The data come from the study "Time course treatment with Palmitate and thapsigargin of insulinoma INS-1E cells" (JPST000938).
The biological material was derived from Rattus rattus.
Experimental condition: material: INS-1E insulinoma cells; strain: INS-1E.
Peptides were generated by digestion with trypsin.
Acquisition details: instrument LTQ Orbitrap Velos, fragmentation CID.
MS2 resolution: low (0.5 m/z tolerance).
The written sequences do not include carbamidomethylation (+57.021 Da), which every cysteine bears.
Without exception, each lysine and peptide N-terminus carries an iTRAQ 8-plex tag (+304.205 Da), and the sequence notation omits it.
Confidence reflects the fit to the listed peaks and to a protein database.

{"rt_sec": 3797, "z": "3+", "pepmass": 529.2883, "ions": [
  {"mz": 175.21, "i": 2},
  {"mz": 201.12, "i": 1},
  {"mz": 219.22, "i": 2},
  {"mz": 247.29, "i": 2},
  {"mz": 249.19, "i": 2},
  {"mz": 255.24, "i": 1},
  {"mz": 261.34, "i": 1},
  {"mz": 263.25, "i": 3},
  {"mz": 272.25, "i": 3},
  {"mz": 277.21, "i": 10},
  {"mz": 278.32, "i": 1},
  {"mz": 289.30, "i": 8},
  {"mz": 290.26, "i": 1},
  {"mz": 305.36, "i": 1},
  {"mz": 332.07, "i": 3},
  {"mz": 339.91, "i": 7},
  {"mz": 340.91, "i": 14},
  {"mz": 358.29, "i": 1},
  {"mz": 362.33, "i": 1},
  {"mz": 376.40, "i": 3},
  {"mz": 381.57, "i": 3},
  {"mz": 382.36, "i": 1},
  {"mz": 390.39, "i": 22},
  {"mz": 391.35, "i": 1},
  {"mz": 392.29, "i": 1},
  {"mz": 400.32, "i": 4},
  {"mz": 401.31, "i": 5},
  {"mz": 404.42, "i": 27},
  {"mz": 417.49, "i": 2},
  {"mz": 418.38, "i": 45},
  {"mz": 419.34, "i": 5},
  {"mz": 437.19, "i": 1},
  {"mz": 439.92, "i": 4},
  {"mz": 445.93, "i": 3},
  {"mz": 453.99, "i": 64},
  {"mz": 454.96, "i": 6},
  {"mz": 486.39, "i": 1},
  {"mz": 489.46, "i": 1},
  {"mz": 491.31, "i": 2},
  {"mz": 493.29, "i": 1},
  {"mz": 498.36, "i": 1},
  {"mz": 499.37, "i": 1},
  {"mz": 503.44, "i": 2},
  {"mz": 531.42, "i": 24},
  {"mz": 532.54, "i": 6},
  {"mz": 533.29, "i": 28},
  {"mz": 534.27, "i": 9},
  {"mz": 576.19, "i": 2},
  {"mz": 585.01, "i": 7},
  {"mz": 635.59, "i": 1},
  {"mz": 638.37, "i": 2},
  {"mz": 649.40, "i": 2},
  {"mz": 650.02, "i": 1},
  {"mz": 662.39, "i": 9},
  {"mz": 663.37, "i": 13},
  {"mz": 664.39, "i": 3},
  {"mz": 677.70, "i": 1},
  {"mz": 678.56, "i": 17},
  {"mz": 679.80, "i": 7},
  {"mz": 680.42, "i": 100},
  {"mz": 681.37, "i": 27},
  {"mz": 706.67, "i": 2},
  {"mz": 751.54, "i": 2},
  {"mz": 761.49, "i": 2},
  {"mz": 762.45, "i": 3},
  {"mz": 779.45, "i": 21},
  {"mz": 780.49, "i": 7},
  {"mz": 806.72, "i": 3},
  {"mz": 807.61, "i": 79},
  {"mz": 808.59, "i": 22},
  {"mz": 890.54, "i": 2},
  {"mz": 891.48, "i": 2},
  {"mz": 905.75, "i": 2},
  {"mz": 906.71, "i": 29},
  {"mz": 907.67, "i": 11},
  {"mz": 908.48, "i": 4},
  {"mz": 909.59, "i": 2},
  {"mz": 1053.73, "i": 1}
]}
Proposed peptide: ILFEVFDENR
Estimated probability: 65%
Could also be: LLFEVFDENR (35%)
Leucine and isoleucine cannot be told apart here.
Fragment matches under the best match: 680.42 is y5, 807.61 is b4, 453.99 is b5(2+), 418.38 is b1 or y3, 906.71 is b5, 533.29 is y4, 404.42 is b4(2+), 681.37 is y5 iso1, 531.42 is b2, 390.39 is a1 or y6(2+), 808.59 is b4 iso1, 779.45 is y6, 678.56 is b3, 340.91 is y5(2+), 663.37 is y5-17, 907.67 is b5 iso1, 662.39 is y5-18, 534.27 is y4 iso1, 289.30 is y2, 780.49 is y6 iso1, 532.54 is b2 iso1, 401.31 is y3-17, 400.32 is y3-18, 664.39 is y5-17 iso1, 762.45 is y6-17, 272.25 is y2-17, 706.67 is b9(2+)